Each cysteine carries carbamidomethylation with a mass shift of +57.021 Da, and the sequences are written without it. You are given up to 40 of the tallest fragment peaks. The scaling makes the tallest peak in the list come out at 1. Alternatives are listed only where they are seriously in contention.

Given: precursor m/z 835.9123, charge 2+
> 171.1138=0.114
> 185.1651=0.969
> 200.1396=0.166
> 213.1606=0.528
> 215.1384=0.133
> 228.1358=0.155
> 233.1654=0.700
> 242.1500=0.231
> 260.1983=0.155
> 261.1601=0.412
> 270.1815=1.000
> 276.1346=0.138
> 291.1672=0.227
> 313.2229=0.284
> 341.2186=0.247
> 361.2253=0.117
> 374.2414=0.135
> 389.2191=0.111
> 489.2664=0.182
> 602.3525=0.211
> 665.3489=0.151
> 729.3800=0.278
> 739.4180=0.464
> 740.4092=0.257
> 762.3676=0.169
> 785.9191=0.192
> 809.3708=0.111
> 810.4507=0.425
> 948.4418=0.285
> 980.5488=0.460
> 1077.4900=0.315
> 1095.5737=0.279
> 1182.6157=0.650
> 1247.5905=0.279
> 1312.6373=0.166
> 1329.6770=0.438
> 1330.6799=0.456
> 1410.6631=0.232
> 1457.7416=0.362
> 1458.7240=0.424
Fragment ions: y_3 291.1672; y_7 762.3676; y_8 948.4418; y_9 1077.4900; y_11 1247.5905; y_12 1410.6631; b_2 261.1601; a_2 233.1654
Top hit: IFYGIEWDNEISGK (confidence 90%)
Modifications: none | Formula: C78H111N17O24 | Calculated mass: 1669.7988 Da | Error: +6.7 ppm | Explained intensity: 21% | Order not shown by the fragments: I1-F2, G4-I5, D8-I11, S12-K14

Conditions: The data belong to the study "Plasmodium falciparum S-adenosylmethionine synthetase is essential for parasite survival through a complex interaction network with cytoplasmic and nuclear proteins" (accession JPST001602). Enzymatic digestion was performed using trypsin. Frag. method: HCD.